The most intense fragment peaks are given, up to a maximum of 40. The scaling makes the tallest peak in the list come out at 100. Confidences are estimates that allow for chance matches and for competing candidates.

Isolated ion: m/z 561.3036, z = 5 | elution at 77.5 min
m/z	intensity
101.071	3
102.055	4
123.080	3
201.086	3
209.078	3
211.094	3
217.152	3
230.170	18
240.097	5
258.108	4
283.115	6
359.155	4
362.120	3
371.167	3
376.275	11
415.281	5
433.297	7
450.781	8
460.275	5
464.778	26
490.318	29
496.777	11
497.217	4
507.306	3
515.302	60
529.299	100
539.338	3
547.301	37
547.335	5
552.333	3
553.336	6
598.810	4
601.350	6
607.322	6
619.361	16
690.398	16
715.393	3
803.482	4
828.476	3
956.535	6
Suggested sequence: ENK[TMT6plex]NLQQEISDLTEQIAEGGK[TMT6plex]
Confidence in the match: confident
Mods: a TMT 6/10/11-plex tag on K3 and a TMT 6/10/11-plex tag on K21
Chemical formula: C113[13C]8H202N30[15N]2O43
Bonds covered: 11 of 20
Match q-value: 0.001
Assigned peaks:
376.275: y1+
433.297: y2+
217.152: y2++
490.318: y3+
619.361: y4+
690.398: y5+
803.482: y6+
601.350: b3+
715.393: b4+
828.476: b5+
956.535: b6+
607.322: b8++
598.810: b8-NH3++
102.055: a1+
240.097: int AEG-H2O
258.108: int AEG
359.155: int TEQ
101.071: imm Q
230.170: cleaved tag

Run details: Organism(s): Mus musculus. Conditions of this sample: strain: C57BL/6J; material: quadriceps muscle; extract: TiO2 phosphopeptide enrichment (acetyl-lysine flow-through); sex: female; mixed groups: young, aged, aged + Corylin, pooled reference. Proteolytic enzyme: trypsin. Acquisition was done on Orbitrap Fusion Lumos.